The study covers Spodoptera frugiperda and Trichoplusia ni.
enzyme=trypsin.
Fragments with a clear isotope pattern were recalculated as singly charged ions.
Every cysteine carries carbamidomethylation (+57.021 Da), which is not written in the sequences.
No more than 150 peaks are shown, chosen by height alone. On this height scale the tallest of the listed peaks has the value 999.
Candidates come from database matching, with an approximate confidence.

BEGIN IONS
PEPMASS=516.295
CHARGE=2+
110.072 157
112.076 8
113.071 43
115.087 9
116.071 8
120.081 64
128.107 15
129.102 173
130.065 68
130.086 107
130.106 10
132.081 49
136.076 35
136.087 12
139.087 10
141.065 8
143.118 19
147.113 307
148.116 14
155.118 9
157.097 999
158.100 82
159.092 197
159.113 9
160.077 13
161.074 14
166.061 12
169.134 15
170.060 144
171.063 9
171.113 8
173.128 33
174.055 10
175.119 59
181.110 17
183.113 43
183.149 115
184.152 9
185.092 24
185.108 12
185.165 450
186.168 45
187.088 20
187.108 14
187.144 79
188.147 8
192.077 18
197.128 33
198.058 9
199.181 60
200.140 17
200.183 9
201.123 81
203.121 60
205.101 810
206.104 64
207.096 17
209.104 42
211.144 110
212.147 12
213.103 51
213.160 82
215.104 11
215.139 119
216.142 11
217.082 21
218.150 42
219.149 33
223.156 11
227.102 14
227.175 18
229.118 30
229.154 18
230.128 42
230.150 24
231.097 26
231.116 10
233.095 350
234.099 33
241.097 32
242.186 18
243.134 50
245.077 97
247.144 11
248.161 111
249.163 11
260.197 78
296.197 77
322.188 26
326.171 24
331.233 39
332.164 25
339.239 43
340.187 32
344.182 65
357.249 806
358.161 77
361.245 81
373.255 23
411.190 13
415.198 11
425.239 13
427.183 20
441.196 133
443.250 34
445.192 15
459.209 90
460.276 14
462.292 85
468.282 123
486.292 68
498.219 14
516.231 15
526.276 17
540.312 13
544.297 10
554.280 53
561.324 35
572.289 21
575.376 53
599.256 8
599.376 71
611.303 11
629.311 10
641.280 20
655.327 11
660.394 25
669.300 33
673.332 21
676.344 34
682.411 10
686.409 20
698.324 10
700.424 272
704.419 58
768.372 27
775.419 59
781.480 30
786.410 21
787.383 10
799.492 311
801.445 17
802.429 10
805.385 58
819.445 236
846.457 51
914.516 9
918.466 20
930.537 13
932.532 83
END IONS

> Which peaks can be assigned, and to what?
129.102 [y1-H2O] | 130.086 [y1-NH3] | 130.106 [y1-H2O isotope] | 147.113 [y1] | 148.116 [y1 isotope] | 205.101 [a2] | 206.104 [a2 isotope] | 233.095 [b2] | 234.099 [b2 isotope] | 242.186 [y2-H2O] | 260.197 [y2] | 326.171 [internal-TLE-H2O] | 332.164 [b3] | 339.239 [y3-H2O] | 340.187 [internal-LEP] | 344.182 [internal-TLE] | 357.249 [y3] | 415.198 [b4-H2O] | 443.250 [internal-VTLE] | 468.282 [y4-H2O] | 486.292 [y4] | 599.376 [y5] | 682.411 [y6-H2O] | 700.424 [y6] | 781.480 [y7-H2O] | 799.492 [y7] | 930.537 [y8]

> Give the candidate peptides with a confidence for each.
TMVTLEPLK (prob. 0.99)

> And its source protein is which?
Probable glutamine--tRNA ligase (LOC118263584, A0A9R0F5V4, Spodoptera frugiperda), residues 580 to 588 (shared; other genes: 1).